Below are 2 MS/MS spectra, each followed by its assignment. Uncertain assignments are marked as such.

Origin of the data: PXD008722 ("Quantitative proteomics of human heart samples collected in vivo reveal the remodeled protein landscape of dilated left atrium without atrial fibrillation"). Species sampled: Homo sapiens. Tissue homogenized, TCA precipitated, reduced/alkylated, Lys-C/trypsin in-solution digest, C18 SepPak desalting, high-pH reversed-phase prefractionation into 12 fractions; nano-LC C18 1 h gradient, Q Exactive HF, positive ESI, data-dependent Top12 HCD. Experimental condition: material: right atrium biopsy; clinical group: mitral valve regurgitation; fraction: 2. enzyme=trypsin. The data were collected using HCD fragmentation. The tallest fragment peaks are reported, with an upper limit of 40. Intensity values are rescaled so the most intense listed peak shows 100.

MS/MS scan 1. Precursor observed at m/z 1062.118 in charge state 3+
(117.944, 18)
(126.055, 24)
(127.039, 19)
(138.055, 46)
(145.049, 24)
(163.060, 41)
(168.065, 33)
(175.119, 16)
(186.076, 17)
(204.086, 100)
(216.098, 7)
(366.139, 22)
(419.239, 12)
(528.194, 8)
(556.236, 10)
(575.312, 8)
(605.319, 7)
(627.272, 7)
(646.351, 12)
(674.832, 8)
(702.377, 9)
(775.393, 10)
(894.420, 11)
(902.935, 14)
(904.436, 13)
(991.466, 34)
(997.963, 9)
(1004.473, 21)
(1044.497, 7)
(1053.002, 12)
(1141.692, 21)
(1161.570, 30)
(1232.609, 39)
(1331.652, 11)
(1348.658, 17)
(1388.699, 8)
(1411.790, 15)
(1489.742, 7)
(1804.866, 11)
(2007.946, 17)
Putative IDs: no peptide assigned

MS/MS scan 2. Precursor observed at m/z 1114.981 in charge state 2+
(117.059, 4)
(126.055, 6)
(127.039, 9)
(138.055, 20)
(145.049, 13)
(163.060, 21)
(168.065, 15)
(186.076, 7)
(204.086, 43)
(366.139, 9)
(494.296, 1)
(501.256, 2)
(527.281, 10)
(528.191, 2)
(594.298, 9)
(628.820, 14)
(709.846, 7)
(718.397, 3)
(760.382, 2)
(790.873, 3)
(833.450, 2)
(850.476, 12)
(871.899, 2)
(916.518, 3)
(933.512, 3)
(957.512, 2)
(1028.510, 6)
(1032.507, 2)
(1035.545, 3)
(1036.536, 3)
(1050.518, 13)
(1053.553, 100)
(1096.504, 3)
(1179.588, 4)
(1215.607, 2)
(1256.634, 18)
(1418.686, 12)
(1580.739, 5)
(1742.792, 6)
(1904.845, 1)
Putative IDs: unknown